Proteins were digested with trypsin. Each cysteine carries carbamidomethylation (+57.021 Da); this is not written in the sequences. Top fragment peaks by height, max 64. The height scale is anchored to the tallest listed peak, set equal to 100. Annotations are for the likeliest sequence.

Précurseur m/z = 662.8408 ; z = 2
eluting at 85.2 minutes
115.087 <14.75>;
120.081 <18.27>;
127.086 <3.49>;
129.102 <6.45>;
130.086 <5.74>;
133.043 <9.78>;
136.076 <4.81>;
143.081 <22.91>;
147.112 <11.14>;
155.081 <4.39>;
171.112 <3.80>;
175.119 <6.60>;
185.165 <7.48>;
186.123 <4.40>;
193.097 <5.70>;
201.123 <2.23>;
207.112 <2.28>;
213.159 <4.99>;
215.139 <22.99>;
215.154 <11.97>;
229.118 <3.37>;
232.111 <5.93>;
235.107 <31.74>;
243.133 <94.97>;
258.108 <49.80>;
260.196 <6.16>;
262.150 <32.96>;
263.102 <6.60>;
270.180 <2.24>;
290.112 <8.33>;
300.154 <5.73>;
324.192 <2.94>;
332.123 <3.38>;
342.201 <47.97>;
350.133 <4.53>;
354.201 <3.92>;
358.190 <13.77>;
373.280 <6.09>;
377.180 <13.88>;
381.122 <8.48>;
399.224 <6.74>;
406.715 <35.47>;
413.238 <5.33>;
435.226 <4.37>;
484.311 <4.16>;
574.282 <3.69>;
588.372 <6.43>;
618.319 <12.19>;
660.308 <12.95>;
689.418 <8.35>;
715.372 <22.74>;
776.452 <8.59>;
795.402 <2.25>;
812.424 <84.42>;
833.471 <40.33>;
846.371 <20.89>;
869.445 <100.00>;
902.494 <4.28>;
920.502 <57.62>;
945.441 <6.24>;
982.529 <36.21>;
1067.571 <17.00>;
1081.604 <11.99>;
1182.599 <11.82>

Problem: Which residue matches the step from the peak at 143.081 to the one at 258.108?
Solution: That is a gap of 115.027, so it matches aspartate (D) (residue mass 115.027).

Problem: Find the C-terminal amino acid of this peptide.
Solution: That is lysine (K).

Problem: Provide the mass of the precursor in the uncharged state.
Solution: (m/z − 1.00728) × 2 = 1323.667 Da.

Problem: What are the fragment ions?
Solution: 147.112 y1, 260.196 y2, 373.280 y3, 588.372 y5, 689.418 y6, 776.452 y7, 833.471 y8, 920.502 y9, 1067.571 y10, 1182.599 y11, 143.081 b2, 258.108 b3, 129.102 y1-H2O, 130.086 y1-NH3, 484.311 y4-NH3, 902.494 y9-H2O, 618.319 y12-H2O++, 115.087 a2, 332.123 DFS-H2O internal, 350.133 DFS internal, 120.081 imm. F

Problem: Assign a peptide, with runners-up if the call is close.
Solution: AADFSGSTSQLIK
Posterior probability: 99%
Likely co-fragmented peptide: IEVLGPPPTSGTR (2+, m/z 662.37): 175.119 y1, 243.133 b2, 342.201 b3, 715.372 y7, 812.424 y8, 869.445 y9, 982.529 y10, 1081.604 y11